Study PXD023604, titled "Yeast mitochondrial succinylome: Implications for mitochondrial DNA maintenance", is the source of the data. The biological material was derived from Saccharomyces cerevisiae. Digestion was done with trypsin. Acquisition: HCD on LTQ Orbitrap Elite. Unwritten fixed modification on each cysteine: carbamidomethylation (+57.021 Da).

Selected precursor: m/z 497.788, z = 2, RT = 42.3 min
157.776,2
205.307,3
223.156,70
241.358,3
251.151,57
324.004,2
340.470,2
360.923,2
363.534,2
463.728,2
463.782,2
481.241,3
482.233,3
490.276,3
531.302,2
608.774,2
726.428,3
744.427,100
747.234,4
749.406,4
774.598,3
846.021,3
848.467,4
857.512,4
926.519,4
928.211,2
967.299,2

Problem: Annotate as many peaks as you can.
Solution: y7 (744.427), y8 (857.512), b2 (251.151), b8 (848.467), a2 (223.156)

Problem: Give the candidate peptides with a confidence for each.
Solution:
1. HIPTNSVVK (99%)

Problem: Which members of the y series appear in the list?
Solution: y7 and y8.

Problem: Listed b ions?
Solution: b2 and b8.

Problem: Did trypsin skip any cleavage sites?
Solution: Zero missed sites.

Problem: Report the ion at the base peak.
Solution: The peak at m/z 744.427 is the ion y7, which here means the last 7 residues (PTNSVVK), charge 1+.